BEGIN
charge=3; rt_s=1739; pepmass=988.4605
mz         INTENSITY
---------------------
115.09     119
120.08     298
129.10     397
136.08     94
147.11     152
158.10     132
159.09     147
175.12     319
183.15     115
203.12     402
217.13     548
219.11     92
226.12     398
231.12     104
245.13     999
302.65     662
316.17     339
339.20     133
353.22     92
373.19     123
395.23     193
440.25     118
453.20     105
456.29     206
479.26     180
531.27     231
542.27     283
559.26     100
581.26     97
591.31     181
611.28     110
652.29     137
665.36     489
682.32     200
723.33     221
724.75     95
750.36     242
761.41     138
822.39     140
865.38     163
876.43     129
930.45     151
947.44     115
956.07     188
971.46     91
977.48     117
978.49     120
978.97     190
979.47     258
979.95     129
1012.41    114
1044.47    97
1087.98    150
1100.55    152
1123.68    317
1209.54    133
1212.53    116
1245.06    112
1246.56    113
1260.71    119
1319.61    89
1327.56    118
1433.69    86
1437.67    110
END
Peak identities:
* 203.12 = a2
* 316.17 = internal PFA
* 175.12 = y1
* 120.08 = immonium F
* 979.47 = y16^2+i
* 750.36 = y6
* 978.97 = y16^2
* 865.38 = y7
* 930.45 = y15^2
* 1087.98 = y18^2
* 159.09 = immonium W
* 1209.54 = y20^2
* 339.20 = internal PIQ
* 876.43 = b15^2
* 373.19 = internal PFAG
* 1327.56 = y11
* 1212.53 = y10
* 1012.41 = y8
* 1245.06 = y21^2
* 1437.67 = y12-18
* 231.12 = b2
* 559.26 = internal PFAGW
* 1044.47 = y17^2
* 136.08 = immonium Y
Match: MVPFAGWSMPIQYKDSIM[Oxidation]DSTLNC[Carbamidomethyl]R - 99%
PTMs: oxidation on M18 and carbamidomethylation on C24; Precursor error: +3.7 ppm; Share of listed intensity explained: 33%; Source protein: Aminomethyltransferase (LOC100824957, I1J202); Location: 53-77; Species: Brachypodium distachyon

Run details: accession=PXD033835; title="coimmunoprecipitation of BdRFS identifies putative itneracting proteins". The sample derives from Brachypodium distachyon. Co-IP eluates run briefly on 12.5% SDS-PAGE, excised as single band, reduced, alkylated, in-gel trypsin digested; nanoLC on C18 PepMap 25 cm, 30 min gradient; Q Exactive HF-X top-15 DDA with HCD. Experimental condition: material: leaf; health: healthy; extract: co-immunoprecipitation eluate, in-gel trypsin digest. Digestion: trypsin. Ion dissociation was performed by HCD.